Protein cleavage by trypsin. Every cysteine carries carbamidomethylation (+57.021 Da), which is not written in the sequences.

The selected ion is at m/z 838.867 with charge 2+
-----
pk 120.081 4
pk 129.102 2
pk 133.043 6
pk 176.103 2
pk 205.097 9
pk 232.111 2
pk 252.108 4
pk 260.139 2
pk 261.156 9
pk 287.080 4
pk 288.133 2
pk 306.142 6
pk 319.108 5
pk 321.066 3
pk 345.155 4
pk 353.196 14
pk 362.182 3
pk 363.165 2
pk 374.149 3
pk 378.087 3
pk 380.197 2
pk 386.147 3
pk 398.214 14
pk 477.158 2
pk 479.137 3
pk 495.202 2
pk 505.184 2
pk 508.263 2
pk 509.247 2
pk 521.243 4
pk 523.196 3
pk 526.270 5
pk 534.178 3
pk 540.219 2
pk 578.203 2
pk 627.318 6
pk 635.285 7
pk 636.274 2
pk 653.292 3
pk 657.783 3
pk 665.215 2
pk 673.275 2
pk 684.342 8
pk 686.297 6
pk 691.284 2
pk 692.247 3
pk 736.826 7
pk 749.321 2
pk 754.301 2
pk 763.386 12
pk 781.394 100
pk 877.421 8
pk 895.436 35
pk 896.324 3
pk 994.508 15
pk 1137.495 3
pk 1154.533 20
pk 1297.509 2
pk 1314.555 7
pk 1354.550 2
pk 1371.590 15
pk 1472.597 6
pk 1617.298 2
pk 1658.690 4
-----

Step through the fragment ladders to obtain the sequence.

The precursor at m/z 838.867, charge 2+, has a neutral mass of 1675.719 Da.

y series (read from the C-terminus; start 19.018, water plus a proton):
y2 261.156: +242.138 = possibly E + L/I, or K + N
y3 398.214: +137.058 = H
y4 526.270: +128.056 = Q
y5 627.318: +101.048 = T
y6 684.342: +57.024 = G
y7 781.394: +97.052 = P
y8 895.436: +114.042 = N
y9 994.508: +99.072 = V
y10 1154.533: +160.025 = C(+57.02)
y11 1314.555: +160.022 = C(+57.02)
y12 1371.590: +57.035 = G
Last y ion to whole peptide (MH+): 305.14 = a gap, not read here

Take a proton (1.007) as the start and read the b series from the N-terminus:
b2 205.097: +204.090 = possibly F + G
b3 306.142: +101.045 = T
b4 363.165: +57.023 = G
b5 523.196: +160.031 = C(+57.02)

So far the sequence reads (204.090 Da)TGCCVNPGTQH(242.138 Da), with masses in place of the unread parts.

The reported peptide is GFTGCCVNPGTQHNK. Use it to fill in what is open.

GF weighs 204.090, for the gap of 204.090.
NK weighs 242.138, for the gap of 242.138.
The peptide's calculated mass is 1675.720 Da.

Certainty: firm
Fragment annotation: y7 at 781.394, y8 at 895.436, y10 at 1154.533, y9 at 994.508, y12 at 1371.590, y3 at 398.214, y7-H2O at 763.386, b2 at 205.097, y2 at 261.156, y6 at 684.342, y8-H2O at 877.421, y13^2+ at 736.826, y11 at 1314.555, int. PGTQHN at 635.285, Imm-C(cam) at 133.043, y12^2+ at 686.297, y5 at 627.318, b3 at 306.142, int. TGC at 319.108, y4 at 526.270, int. PGTQH at 521.243, Imm-F at 120.081, int. HN at 252.108, b4-H2O at 345.155, y10-NH3 at 1137.495, int. CVN at 374.149, int. GCC at 378.087, b5 at 523.196, int. TGCC at 479.137, int. CCVN at 534.178, int. CC at 321.066, y11^2+ at 657.783, y4-NH3 at 509.247, y1-H2O at 129.102, y12-NH3 at 1354.550, b6-H2O at 665.215, int. GCCV at 477.158, y4-H2O at 508.263, b5-H2O at 505.184, a5 at 495.202, b4 at 363.165, b3-H2O at 288.133